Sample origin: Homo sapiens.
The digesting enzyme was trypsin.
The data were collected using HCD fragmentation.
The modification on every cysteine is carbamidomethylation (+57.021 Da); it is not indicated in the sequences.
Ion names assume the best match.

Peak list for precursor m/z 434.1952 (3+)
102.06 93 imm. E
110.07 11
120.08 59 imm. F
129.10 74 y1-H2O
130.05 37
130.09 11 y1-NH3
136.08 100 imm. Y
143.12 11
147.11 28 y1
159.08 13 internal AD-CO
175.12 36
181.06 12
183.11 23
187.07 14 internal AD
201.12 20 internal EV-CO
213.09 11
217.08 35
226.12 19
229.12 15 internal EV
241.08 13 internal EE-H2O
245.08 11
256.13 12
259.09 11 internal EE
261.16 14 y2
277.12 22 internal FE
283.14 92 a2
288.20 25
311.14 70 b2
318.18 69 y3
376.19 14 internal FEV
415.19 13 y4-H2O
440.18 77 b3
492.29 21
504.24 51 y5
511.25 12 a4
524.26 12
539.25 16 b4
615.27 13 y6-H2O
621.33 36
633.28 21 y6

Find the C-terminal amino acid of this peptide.
K, lysine.

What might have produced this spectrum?
YFEVEEADGNK
Confidence in the match: almost certain, 99%

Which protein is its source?
Oxygen-dependent coproporphyrinogen-III oxidase, mitochondrial (CPOX, P36551), residues 263 to 273.

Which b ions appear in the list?
b2, b3 and b4.

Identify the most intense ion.
You are looking at imm. Y at m/z 136.08, which corresponds to the immonium ion of tyrosine.